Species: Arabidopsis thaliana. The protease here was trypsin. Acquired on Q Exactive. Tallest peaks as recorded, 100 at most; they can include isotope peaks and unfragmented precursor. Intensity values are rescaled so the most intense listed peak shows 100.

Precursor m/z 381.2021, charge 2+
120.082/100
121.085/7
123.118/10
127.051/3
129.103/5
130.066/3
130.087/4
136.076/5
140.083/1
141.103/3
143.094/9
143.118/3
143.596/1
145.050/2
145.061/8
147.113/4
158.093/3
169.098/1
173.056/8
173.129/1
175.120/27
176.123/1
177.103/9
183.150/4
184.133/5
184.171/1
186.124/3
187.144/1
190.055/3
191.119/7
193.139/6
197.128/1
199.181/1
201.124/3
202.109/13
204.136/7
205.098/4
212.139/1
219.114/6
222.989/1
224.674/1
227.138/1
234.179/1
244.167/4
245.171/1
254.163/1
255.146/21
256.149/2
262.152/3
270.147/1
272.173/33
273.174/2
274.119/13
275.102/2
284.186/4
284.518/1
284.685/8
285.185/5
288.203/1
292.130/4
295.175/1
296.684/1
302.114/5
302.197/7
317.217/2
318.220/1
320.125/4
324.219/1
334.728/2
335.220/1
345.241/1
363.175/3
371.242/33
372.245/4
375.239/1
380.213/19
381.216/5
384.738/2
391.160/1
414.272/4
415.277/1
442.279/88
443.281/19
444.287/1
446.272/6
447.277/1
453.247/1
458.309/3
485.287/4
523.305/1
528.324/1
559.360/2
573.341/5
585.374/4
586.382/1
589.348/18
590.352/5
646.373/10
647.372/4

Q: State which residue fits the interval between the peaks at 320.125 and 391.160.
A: Difference 71.035, in line with alanine (A) (residue mass 71.037).

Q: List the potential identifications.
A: N(deam)GFAVPR (very high)

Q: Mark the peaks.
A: Imm-F at 120.08 | Imm-F 13C at 121.09 | a2 at 145.06 | y1-NH3 at 158.09 | b2 at 173.06 | y1 at 175.12 | y1 13C at 176.12 | internal GF-CO at 177.10 | internal FA-CO at 191.12 | internal VP at 197.13 | internal GF at 205.10 | internal FA at 219.11 | y2-H2O at 254.16 | y2-NH3 at 255.15 | y2-NH3 13C at 256.15 | y2 at 272.17 | y2 13C at 273.17 | a3 at 292.13 | y5 2+ at 295.18 | b3-H2O at 302.11 | b3 at 320.13 | y3 at 371.24 | y3 13C at 372.25 | b4 at 391.16 | y4 at 442.28 | y4 13C at 443.28 | y4 13C2 at 444.29 | y5 at 589.35 | y5 13C at 590.35 | y6 at 646.37 | y6 13C at 647.37

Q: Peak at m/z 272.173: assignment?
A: m/z: 272.173 | Ion: y2 | Description: the last 2 residues (PR), charge 1+

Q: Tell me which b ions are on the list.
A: b2, b3 and b4.

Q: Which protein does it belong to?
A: (thale cress) hypothetical protein (AT9943_LOCUS613, A0A7G2DV64), residues 47 to 53 (other genes whose proteins hold it: 3).